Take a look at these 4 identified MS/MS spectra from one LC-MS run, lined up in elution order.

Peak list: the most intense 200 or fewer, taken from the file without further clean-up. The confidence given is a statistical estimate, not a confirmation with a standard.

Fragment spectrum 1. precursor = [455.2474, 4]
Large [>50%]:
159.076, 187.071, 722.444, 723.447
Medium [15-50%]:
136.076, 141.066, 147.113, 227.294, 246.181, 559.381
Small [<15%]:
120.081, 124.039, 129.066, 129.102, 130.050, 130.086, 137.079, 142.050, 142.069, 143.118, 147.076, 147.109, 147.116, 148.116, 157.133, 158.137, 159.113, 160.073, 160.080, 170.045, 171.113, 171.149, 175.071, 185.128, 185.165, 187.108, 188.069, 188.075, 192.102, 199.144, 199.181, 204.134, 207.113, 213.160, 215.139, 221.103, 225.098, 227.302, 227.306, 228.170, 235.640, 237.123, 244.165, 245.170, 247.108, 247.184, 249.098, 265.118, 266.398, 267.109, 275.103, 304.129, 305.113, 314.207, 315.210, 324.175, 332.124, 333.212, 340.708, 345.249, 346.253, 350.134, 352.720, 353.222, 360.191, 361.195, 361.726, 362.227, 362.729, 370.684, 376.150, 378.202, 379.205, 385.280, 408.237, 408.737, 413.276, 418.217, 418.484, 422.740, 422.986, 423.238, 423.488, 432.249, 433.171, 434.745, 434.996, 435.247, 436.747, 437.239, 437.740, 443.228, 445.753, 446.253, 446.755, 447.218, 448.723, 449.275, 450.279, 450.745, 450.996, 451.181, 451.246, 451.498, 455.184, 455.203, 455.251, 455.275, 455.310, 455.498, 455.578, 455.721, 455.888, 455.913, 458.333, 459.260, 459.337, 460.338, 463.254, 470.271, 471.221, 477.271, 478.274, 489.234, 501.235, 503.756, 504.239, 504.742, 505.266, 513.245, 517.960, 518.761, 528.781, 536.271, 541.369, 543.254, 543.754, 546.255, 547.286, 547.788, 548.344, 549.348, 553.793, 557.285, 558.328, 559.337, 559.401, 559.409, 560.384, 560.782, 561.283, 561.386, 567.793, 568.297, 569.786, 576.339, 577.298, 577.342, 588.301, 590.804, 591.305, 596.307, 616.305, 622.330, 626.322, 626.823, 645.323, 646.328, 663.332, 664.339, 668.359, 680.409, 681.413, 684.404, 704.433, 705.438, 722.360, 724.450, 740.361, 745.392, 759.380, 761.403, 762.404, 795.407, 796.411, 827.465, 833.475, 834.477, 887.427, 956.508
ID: EHLDRLM(ox)NLPLHSVK [highly likely]
Chemical formula: C79H132N24O23S
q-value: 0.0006
Protein match: Protein Niban 1 (NIBAN1, Q9BZQ8)
Residues whose order the peaks leave open: L3-N8, P10-L11
Annotated peaks: 246.181: y2, 147.113: y1, 445.753: y8-NH3++, 130.086: y1-NH3, 129.102: y1-H2O, 450.745: prec-H2O++++, 446.253: y8-NH3++ M+1, 680.409: y6, 249.098: b2-H2O, 450.996: prec-NH3++++, 422.986: y14++++, 504.239: b8-H2O++, 247.184: y2 M+1, 451.246: prec-NH3++++ M+1, 423.238: y14++++ M+1, 513.245: b8++, 423.488: y14++++ M+2, 333.212: y3, 446.755: y8-NH3++ M+2, 228.170: y2-H2O, 504.742: b8-H2O++ M+1, 267.109: b2, 148.116: y1 M+1, 455.498: prec++++ M+1, 447.218: b7-H2O++, 569.786: b9++, 517.960: y13+++, 455.251: prec++++, 451.498: prec-NH3++++ M+2, 235.640: y4++, 340.708: y6++, 470.271: y4, 561.283: b9-H2O++ M+1, 681.413: y6 M+1, 560.782: b9-H2O++
Probable co-eluting peptide: GEYTLVVK, charge 2, m/z 454.76; its peaks: 187.071: b2, 345.249: y3, 350.134: b3, 451.181: b4, 458.333: y4, 559.381: y5, 663.332: b6, 722.444: y6, 762.404: b7

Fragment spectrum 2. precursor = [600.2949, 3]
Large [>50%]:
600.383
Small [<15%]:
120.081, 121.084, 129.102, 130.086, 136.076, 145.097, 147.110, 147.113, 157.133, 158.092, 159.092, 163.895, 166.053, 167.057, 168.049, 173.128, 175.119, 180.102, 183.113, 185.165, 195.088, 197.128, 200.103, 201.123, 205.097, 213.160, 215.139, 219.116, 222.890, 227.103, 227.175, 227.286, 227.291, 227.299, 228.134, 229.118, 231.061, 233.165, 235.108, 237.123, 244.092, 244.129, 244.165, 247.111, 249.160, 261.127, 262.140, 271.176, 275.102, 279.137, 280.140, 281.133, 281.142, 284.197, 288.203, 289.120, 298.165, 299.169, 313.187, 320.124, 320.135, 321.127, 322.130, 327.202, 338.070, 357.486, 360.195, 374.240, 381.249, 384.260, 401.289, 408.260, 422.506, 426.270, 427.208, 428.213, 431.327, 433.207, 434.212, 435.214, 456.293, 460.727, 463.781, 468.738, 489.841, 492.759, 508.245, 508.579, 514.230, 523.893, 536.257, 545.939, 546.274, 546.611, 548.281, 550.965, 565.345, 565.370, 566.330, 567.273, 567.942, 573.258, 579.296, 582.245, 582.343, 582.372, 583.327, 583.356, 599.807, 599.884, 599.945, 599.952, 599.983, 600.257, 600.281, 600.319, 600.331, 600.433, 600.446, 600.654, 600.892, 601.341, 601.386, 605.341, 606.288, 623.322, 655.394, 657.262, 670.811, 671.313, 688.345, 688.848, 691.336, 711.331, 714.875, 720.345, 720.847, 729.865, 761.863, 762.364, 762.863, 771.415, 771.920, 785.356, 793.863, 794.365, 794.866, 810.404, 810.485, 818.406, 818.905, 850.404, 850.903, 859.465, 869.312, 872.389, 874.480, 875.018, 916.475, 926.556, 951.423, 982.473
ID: VLM(ox)VELFM(ox)REEQDK [almost certain]
Chemical formula: C77H127N19O26S2
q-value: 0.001
Protein match: Anoctamin-1 (ANO1, Q5XXA6)
Residues whose order the peaks leave open: L6-F7, M8-Q12
Annotated peaks: 793.863: y12++, 120.081: immonium F, 720.345: y11++, 185.165: a2, 761.863: y12-CH4SO++, 794.365: y12++ M+1, 720.847: y11++ M+1, 213.160: b2, 147.113: y1, 762.364: y12-CH4SO++ M+1, 670.811: y10++, 129.102: y1-H2O, 850.404: y13++, 130.086: y1-NH3, 850.903: y13++ M+1, 567.273: y13+++, 671.313: y10++ M+1, 794.866: y12++ M+2, 360.195: b3, 606.288: y9++, 818.406: y13-CH4SO++, 688.848: y11-CH4SO++ M+1, 818.905: y13-CH4SO++ M+1, 121.084: immonium F M+1, 785.356: y12-NH3++, 244.129: y2-H2O, 688.345: y11-CH4SO++, 262.140: y2, 762.863: y12-CH4SO++ M+2, 951.423: y7

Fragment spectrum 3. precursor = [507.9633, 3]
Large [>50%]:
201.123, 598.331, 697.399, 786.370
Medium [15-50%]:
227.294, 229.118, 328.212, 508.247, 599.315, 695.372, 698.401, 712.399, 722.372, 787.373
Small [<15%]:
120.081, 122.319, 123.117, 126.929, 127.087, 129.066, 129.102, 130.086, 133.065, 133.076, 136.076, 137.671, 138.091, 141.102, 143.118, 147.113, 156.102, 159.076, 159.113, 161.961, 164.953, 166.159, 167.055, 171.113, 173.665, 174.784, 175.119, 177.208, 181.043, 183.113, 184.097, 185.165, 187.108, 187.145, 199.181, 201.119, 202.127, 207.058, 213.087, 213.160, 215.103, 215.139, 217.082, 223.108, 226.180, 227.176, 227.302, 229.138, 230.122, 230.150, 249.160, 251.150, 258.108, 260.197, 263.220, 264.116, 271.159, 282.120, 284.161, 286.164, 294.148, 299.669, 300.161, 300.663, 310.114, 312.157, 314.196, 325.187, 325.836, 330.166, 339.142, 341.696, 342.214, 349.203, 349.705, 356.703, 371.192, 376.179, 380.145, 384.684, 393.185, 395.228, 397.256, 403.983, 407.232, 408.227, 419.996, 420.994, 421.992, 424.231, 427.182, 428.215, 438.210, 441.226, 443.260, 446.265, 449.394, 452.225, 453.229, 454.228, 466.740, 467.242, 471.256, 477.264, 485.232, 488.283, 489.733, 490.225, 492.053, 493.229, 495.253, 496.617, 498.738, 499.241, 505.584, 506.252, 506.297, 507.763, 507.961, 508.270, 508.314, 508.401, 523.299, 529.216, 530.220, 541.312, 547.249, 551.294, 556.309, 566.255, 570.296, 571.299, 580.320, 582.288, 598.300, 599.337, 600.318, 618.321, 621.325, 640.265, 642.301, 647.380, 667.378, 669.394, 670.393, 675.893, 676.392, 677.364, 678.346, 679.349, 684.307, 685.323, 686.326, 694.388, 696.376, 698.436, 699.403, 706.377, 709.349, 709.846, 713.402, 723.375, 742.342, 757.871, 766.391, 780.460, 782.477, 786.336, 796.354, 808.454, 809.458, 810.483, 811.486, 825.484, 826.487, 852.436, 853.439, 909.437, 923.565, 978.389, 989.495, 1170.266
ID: DIGAKNILVHSLNK [highly likely]
Chemical formula: C67H116N20O20
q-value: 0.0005
Protein match: Protein strawberry notch homolog 1 (SBNO1, A3KN83)
Residues whose order the peaks leave open: D1-I2, G3-N6, H10-N13
Annotated peaks: 201.123: a2, 598.331: y5, 697.399: y6, 229.118: b2, 712.399: b7, 695.372: b7-NH3, 599.315: b6, 698.401: y6 M+1, 810.483: y7, 349.203: y6++, 582.288: b6-NH3, 599.337: y5 M+1, 129.102: y1-H2O, 202.127: a2 M+1, 147.113: y1, 713.402: b7 M+1, 452.225: int. HSLN, 808.454: b8-NH3, 300.161: b6++, 811.486: y7 M+1, 130.086: y1-NH3, 600.318: b6 M+1, 185.165: int. LV-CO, 825.484: b8, 349.705: y6++ M+1, 696.376: b7-NH3 M+1, 143.118: int. IG-CO, 299.669: y5++, 213.160: int. LV, 809.458: b8-NH3 M+1, 199.181: int. IL-CO, 356.703: b7++, 580.320: y5-H2O, 647.380: y12++, 300.663: b6++ M+1, 826.487: b8 M+1, 699.403: y6 M+2, 923.565: y8, 453.229: int. HSLN M+1, 227.176: int. IL, 230.122: b2 M+1, 443.260: y4-H2O, 171.113: int. IG, 129.066: int. GA, 507.961: prec+++, 694.388: b7-H2O

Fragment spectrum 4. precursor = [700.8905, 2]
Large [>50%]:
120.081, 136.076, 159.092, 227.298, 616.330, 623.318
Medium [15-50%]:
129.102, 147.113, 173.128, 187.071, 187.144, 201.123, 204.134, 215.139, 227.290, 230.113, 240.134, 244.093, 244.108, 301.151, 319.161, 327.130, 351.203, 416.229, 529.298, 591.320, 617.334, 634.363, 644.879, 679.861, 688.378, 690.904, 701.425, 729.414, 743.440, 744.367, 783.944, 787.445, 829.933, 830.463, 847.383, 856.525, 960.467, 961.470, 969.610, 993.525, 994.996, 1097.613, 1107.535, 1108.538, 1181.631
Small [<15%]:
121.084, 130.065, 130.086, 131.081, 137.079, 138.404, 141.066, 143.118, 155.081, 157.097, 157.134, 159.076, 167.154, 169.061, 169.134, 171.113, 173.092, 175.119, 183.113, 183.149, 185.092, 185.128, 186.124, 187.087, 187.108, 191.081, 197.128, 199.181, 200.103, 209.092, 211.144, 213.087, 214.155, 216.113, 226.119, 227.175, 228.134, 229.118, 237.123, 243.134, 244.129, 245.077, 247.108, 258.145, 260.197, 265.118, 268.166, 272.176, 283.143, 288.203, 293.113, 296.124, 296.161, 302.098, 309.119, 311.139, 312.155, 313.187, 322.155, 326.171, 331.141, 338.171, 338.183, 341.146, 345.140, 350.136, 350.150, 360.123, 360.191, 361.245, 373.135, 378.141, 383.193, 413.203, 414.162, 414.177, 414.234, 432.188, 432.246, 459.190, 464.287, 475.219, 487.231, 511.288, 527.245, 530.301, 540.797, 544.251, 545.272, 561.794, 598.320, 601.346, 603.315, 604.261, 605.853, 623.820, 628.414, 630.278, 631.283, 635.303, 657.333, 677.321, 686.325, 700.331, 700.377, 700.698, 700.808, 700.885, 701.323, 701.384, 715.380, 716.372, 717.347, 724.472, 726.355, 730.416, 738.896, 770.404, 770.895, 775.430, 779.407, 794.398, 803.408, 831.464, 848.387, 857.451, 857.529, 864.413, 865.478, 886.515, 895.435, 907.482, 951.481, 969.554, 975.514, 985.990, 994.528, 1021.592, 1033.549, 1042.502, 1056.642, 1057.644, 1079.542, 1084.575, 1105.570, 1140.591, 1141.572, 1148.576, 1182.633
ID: EGGTSILDNLLLR [highly likely]
Chemical formula: C60H105N17O21
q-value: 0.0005
Protein match: Atrial natriuretic peptide receptor 2 (NPR2, P20594)
Residues whose order the peaks leave open: E1-G2, N9-L11
Annotated peaks: 856.525: y7, 187.071: b2, 743.440: y6, 244.093: b3, 327.130: b4-H2O, 969.610: y8, 1056.642: y9, 175.119: y1, 159.076: a2, 857.529: y7 M+1, 345.140: b4, 288.203: y2, 414.162: b5-H2O, 628.414: y5, 1057.644: y9 M+1, 169.061: b2-H2O, 527.245: b6-H2O
Probable co-eluting peptide: ADGEYWLGLQNMHLLTLK, charge 3, m/z 701.36; its peaks: 147.113: y1, 260.197: y2, 361.245: y3, 373.135: b4, 724.472: y6, 969.554: y8, 1097.613: y9

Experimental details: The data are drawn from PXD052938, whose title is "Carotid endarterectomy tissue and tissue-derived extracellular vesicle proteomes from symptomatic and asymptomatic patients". This sample is of Homo sapiens origin. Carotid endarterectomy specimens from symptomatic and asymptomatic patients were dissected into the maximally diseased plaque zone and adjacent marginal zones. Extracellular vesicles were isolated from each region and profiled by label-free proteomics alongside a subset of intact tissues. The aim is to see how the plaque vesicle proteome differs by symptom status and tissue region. Tissue was pulverised and extracted in RIPA buffer. EVs were isolated by collagenase digestion, size exclusion chromatography and density gradient ultracentrifugation. Digestion used the PreOmics iST kit (Lys-C/trypsin). Label-free LC-MS/MS was run on an Orbitrap Exploris 480. Protein cleavage by trypsin. MS/MS on Orbitrap Exploris 480, fragmentation by HCD.